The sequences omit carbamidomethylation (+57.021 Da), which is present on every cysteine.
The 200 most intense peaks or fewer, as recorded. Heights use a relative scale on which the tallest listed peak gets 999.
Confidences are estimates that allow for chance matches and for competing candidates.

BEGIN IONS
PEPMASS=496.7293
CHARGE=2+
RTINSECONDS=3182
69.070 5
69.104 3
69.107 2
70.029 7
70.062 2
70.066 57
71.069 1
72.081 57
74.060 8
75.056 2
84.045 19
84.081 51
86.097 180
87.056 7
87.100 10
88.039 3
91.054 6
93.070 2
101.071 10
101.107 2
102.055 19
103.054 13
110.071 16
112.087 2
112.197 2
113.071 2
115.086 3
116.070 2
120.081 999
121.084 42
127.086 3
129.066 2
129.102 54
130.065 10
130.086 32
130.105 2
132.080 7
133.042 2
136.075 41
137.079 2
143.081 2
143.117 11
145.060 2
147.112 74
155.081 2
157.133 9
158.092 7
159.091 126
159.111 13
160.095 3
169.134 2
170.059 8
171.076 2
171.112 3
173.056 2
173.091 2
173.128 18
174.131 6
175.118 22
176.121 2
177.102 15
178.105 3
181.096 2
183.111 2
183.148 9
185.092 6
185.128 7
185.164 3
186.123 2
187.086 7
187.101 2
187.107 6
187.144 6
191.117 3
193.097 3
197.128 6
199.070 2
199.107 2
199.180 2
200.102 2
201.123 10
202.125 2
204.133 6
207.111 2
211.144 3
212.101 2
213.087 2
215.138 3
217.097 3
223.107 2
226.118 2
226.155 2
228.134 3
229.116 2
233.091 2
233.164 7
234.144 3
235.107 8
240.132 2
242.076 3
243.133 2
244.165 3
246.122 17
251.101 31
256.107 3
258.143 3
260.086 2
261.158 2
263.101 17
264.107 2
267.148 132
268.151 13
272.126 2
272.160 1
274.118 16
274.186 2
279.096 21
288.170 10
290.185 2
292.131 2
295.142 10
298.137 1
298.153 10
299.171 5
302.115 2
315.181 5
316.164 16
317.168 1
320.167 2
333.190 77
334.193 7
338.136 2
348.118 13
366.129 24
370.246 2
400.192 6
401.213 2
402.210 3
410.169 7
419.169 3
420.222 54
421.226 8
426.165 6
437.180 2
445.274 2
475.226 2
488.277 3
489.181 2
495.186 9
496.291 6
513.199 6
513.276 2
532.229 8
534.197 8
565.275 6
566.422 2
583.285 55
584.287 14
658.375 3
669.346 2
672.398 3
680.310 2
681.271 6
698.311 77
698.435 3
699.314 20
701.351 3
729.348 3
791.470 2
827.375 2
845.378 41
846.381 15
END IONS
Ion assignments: 84.081 (imm. K-NH3); 88.039 (imm. D); 101.107 (imm. K); 120.081 (imm. F); 121.084 (imm. F iso1); 129.102 (y1-H2O); 130.086 (y1-NH3); 130.105 (y1-H2O iso1); 136.075 (imm. Y); 137.079 (imm. Y iso1); 147.112 (y1); 159.091 (imm. W); 160.095 (imm. W iso1); 223.107 (internal YS-CO); 233.091 (internal YS-H2O); 235.107 (internal FD-CO); 246.122 (internal SW-CO); 251.101 (internal YS); 256.107 (internal SW-H2O); 263.101 (internal FD); 264.107 (internal FD iso1); 267.148 (a2); 268.151 (a2 iso1); 274.118 (internal SW); 279.096 (internal DY); 295.142 (b2); 315.181 (y2-H2O); 316.164 (y2-NH3); 317.168 (y2-NH3 iso1); 333.190 (y2); 334.193 (y2 iso1); 348.118 (internal DYS-H2O); 366.129 (internal DYS); 402.210 (y3-H2O); 410.169 (b3); 419.169 (internal YSW-H2O); 420.222 (y3); 421.226 (y3 iso1); 426.165 (internal FDY); 437.180 (internal YSW); 565.275 (y4-H2O); 583.285 (y4); 584.287 (y4 iso1); 698.311 (y5); 699.314 (y5 iso1); 827.375 (y6-H2O); 845.378 (y6); 846.381 (y6 iso1)
Proposed peptides:
#1 FFDYSWK 0.99
PTMs: none
Calculated mass: 991.4440 Da
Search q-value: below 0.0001
Protein: DUF547 domain-containing protein (PTTT1_LOCUS46932, A0A8J9SVM1)
Position in protein: 283-289
Taxon: Phaeodactylum tricornutum
Precursor neutral mass: 991.444 Da
Stretches of unproven order: none

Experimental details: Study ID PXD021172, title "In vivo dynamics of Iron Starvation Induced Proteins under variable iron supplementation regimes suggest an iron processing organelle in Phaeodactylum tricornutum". Taxonomy: Phaeodactylum tricornutum. Sample conditions: material: cells. Protein cleavage by trypsin. These spectra were measured on Q Exactive Plus.